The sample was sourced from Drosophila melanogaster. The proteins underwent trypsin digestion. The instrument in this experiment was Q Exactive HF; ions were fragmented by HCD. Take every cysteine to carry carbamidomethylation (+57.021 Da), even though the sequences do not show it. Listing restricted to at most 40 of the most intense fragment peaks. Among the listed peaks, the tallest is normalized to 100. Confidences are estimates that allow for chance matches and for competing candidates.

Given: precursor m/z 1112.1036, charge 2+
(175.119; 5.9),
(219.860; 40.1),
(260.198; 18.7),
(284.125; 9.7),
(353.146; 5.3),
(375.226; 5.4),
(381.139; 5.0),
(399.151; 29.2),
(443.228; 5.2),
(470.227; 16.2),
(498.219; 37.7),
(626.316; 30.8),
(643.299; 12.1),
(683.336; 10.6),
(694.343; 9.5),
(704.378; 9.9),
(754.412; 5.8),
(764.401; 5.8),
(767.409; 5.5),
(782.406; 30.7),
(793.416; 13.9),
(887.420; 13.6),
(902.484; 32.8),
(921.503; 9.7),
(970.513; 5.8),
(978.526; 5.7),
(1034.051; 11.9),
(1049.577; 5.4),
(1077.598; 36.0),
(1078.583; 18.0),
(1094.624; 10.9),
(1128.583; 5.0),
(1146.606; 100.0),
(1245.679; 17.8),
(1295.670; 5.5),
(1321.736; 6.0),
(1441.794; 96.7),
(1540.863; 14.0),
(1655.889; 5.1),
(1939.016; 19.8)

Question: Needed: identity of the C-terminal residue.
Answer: K, that is, lysine.

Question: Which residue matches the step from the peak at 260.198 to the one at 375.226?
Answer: gap=115.028; residue=aspartate (D); residue mass=115.027

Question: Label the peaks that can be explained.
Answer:
260.198	y(2)
284.125	int(PGE)
375.226	y(3)
399.151	int(PGED)
443.228	int(PFPT)
498.219	int(PGEDV)
683.336	b(7)
704.378	y(6)
754.412	a(8)
764.401	b(8)-H2O
782.406	b(8)
902.484	y(8)
978.526	b(10)
1034.051	y(19) 2+
1077.598	b(11)
1146.606	y(10)
1245.679	y(11)
1441.794	y(13)
1540.863	y(14)
1655.889	y(15)
1939.016	y(18)

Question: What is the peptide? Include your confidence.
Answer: GVKPGEDVPVVPFPTSLEDLK
Confidence in the match: 0.99
Competing matches: none close

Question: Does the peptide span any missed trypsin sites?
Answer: No missed cleavages.